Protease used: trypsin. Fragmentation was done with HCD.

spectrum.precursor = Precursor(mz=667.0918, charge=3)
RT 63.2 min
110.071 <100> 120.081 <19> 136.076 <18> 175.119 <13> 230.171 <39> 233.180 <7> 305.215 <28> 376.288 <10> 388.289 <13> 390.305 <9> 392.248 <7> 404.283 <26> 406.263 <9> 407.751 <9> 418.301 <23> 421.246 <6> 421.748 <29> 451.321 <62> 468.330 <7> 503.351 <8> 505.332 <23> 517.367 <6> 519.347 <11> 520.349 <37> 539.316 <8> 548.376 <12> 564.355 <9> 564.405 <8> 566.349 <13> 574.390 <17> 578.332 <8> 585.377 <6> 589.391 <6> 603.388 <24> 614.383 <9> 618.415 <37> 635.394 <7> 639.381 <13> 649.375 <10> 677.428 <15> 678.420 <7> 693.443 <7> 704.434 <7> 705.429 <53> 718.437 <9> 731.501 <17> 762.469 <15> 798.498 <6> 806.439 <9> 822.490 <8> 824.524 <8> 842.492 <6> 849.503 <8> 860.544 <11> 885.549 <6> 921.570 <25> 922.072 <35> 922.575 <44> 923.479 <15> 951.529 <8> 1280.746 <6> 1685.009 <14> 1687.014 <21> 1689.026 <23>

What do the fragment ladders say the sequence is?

In neutral form, the 3+ precursor at m/z 667.0918 has a mass of 1998.254 Da.

Stepping through the y ions from the C-terminus, beginning from water plus a proton (19.018):
y1 451.321: +432.303 = K(+304.21)
y2 564.405: +113.084 = L/I
y3 693.443: +129.038 = E
y4 822.490: +129.047 = E
y5 951.529: +129.039 = E
What is left from the last y ion to MH+: 1047.73 = unidentified residues

b ions in order from the N-terminus, measured from a proton (1.007):
b1 404.283: +403.276 = V with the terminal +304.21
b2 503.351: +99.068 = V

From b 503.351, y 951.529 and the neutral mass: 545.39 = tentatively K(+304.21) + L/I, order unknown

The steps fix [+304.2071]-VV[545.39 Da]EEELK[+304.2071], where a mass stands for residues that they leave open. L stands for leucine or isoleucine, which have the same mass.

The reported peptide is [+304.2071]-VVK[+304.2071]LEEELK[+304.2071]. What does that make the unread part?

Gap 545.39 -> K[+304.2071]L (545.386)
Its calculated mass is 1998.255 Da, and the precursor gives 1998.254.

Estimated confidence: very strong
Ion assignments:
y1: 451.321
y2: 564.405
y3: 693.443
y4: 822.490
y5: 951.529
y8²⁺: 798.498
b1: 404.283
b2: 503.351
b3²⁺: 468.330
b5²⁺: 589.391
b7²⁺: 718.437
a1: 376.288
tag ion: 305.215